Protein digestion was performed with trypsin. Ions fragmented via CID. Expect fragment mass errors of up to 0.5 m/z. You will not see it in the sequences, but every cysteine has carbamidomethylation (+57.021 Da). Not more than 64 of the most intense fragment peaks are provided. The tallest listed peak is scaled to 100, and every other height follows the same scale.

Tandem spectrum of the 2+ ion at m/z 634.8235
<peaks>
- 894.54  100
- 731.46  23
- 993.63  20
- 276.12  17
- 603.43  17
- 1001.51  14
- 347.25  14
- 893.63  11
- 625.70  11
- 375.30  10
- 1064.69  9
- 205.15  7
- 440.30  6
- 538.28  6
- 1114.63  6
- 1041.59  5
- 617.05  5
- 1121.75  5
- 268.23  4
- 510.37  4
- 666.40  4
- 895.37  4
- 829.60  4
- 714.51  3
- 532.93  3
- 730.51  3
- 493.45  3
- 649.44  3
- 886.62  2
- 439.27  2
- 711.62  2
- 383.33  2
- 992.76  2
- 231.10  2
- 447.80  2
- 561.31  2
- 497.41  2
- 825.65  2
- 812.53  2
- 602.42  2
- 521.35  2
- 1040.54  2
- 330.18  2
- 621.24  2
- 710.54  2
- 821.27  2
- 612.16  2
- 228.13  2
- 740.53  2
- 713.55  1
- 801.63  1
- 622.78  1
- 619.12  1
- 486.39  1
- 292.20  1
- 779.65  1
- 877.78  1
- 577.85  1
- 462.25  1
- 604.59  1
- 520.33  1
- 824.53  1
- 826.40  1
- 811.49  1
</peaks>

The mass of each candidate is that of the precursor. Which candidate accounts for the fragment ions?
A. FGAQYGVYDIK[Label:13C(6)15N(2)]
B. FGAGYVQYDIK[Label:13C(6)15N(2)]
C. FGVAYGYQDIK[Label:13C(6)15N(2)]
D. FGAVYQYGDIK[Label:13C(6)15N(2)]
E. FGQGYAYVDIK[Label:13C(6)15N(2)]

The answer is D, FGAVYQYGDIK[Label:13C(6)15N(2)]. Matching the b and y ions to the spectrum gives 13 for A, 13 for B, 15 for C, 22 for D and 11 for E.

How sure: 0.99
Peak labels: 268.23 -> y2, 383.33 -> y3, 440.30 -> y4, 603.43 -> y5, 731.46 -> y6, 894.54 -> y7, 447.80 -> y7(2+), 993.63 -> y8, 1064.69 -> y9, 532.93 -> y9(2+), 1121.75 -> y10, 205.15 -> b2, 276.12 -> b3, 375.30 -> b4, 538.28 -> b5, 666.40 -> b6, 829.60 -> b7, 886.62 -> b8, 1001.51 -> b9, 1114.63 -> b10, 714.51 -> y6-17, 649.44 -> b6-17, 347.25 -> a4, 510.37 -> a5, 625.70 -> precursor-18(2+), 604.59 -> y5 isotope, 895.37 -> y7 isotope